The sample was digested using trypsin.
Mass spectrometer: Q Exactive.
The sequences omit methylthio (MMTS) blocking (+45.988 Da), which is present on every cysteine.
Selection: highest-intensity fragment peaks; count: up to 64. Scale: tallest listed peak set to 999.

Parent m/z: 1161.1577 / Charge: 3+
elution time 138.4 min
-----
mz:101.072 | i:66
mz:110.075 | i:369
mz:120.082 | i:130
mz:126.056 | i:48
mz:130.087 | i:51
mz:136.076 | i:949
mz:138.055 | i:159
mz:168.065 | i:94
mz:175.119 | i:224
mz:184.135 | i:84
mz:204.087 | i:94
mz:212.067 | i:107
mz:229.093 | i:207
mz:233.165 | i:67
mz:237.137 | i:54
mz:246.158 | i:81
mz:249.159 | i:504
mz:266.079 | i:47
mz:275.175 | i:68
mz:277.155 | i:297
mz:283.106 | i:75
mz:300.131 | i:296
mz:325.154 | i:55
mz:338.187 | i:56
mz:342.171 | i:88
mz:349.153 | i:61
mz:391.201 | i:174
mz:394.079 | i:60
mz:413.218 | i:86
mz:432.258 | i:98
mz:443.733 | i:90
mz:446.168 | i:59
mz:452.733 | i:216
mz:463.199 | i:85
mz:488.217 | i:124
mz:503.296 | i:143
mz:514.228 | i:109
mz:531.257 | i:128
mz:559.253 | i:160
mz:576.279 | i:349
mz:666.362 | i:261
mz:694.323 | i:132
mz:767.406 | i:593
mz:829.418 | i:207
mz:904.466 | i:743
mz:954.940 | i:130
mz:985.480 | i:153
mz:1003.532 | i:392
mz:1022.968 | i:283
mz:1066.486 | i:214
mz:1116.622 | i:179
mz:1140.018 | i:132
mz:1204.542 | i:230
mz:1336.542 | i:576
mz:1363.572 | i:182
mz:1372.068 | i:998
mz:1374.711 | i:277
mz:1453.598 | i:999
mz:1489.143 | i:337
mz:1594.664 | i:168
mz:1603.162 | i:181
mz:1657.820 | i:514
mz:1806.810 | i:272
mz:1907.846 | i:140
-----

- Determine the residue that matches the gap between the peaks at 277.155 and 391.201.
  The step is 114.046; asparagine (N) has residue mass 114.043 and matches it.

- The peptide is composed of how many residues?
  The peptide has 30 residues.

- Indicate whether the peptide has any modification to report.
  No, nothing to report.

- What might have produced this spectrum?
  YLNNAYACDEFSHTCPADEEIVHTYASVAR [almost certain]

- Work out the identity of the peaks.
  immonium F	120.082
immonium Y	136.076
y1	175.119
internal NN	229.093
internal VH	237.137
y2	246.158
a2	249.159
b2	277.155
internal NNA	300.131
internal NAY	349.153
b3	391.201
internal LNNA	413.218
y4	432.258
y8-H2O²⁺	443.733
y8²⁺	452.733
b4-NH3	488.217
y5	503.296
b5-NH3	559.253
b5	576.279
y6	666.362
y7	767.406
y15²⁺	829.418
y8	904.466
y9	1003.532
y18²⁺	1022.968
y19²⁺	1066.486
y10	1116.622
y20²⁺	1140.018
y21²⁺	1204.542
y23²⁺	1336.542
y24-NH3²⁺	1363.572
y24²⁺	1372.068
y12	1374.711
y25²⁺	1453.598
y26²⁺	1489.143
y28-NH3²⁺	1594.664
y28²⁺	1603.162
y15	1657.820
y16	1806.810
y17	1907.846

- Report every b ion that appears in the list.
  b2, b3 and b5.

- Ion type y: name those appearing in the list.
  y1, y2, y4, y5, y6, y7, y8, y9, y10, y12, y15, y16, y17, y18, y19, y20, y21, y23, y24, y25, y26 and y28.

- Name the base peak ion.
  m/z 1453.598 is due to y25²⁺, that is, the last 25 residues (YACDEFSHTCPADEEIVHTYASVAR), charge 2+.

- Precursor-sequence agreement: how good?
  The calculated m/z is 1161.1579, so the error is -0.2 ppm.